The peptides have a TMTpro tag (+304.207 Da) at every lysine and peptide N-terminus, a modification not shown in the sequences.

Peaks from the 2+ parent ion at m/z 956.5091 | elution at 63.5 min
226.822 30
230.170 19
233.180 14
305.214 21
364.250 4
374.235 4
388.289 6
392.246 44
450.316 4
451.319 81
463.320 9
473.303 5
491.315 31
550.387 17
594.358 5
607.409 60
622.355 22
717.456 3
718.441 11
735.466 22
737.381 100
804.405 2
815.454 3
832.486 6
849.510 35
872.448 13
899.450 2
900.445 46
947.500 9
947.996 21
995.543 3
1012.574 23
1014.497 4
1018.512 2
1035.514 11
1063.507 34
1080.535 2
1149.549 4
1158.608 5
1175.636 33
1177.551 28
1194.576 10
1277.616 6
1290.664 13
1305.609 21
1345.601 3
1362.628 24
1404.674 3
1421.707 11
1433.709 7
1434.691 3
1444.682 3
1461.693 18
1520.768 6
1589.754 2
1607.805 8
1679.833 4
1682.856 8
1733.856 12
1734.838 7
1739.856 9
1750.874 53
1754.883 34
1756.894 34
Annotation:
mz,ion
451.319,y_1 +K
550.387,y_2 +V
607.409,y_3 +G
735.466,y_4 +Q
849.510,y_5 +N
1012.574,y_6 +Y
1175.636,y_7 +Y
1290.664,y_8 +D
1421.707,y_9 +M
1520.768,y_10 +V
392.246,b_1 +S
491.315,b_2 +V
622.355,b_3 +M
737.381,b_4 +D
900.445,b_5 +Y
1063.507,b_6 +Y
1177.551,b_7 +N
1305.609,b_8 +Q
1362.628,b_9 +G
1461.693,b_10 +V
717.456,y_4-H2O
718.441,y_4-NH3
832.486,y_5-NH3
995.543,y_6-NH3
1158.608,y_7-NH3
1404.674,y_9-NH3
473.303,b_2-H2O
1345.601,b_9-NH3
1444.682,b_10-NH3
364.250,a_1
463.320,a_2
594.358,a_3
872.448,a_5
1035.514,a_6
1149.549,a_7
1277.616,a_8
1433.709,a_10
947.500,precursor-H2O++
947.996,precursor-NH3++
305.214,intact tag
Call: SVMDYYNQGVK (99%)
PTMs: only the fixed ones
Calculated mass: 1911.0057 Da
Mass error: -1.1 ppm
Share of listed intensity explained: 75%
Cleavages seen: 10 of 10
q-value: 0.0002
Protein match: PA14 domain-containing protein (Bd3184, Q6MIH4)
Neutral mass: 1911.004 Da

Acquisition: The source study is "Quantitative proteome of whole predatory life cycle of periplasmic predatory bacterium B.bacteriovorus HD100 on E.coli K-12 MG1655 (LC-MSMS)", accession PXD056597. Sample origin: Bdellovibrio bacteriovorus HD100. The sample: strain: HD100 and K-12 MG1655; material: cell pellet; genotype: wild type; medium: Ca/HEPES buffer. Proteolytic enzyme: trypsin. Instrument: Orbitrap Fusion Lumos.